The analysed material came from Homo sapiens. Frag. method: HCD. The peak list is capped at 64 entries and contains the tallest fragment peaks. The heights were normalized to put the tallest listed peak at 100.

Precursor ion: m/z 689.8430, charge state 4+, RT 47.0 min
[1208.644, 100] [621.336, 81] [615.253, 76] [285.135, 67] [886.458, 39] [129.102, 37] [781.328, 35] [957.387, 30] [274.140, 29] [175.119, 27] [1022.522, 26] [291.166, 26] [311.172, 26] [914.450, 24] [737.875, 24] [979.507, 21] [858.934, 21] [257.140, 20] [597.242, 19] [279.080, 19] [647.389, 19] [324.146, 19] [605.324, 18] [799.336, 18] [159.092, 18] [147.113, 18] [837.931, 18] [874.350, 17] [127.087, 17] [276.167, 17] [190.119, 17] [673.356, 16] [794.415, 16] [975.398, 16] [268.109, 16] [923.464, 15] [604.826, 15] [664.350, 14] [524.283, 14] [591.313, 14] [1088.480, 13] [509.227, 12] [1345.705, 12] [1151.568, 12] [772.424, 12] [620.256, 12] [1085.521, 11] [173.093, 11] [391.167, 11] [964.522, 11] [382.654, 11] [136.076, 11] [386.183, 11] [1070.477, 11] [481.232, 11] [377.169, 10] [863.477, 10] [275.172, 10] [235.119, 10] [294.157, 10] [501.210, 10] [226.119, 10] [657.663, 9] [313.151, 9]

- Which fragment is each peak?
  175.119 (y1 +R); 524.283 (y4 +TTF); 621.336 (y5 +P); 311.172 (y5^2); 863.477 (y7 +NK); 964.522 (y8 +T); 1208.644 (y10 +PF); 604.826 (y10^2); 1345.705 (y11 +H); 673.356 (y11^2); 858.934 (y14^2 +GQW); 979.507 (y16^2 +IQ); 285.135 (b2 +FH); 386.183 (b3 +T); 501.210 (b4 +D); 615.253 (b5 +N); 799.336 (b7 +PS); 664.350 (y11-18^2); 914.450 (y15-17^2); 597.242 (b5-18); 781.328 (b7-18); 391.167 (b7-18^2); 257.140 (a2); 235.119 (int(HP)); 324.146 (int(WH)); 509.227 (int(GQWH)); 159.092 (W immonium); 605.324 (y10^2 iso1)

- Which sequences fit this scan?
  {"FHTDNPSIQGQWHPFTNKPTTFR": "strong"}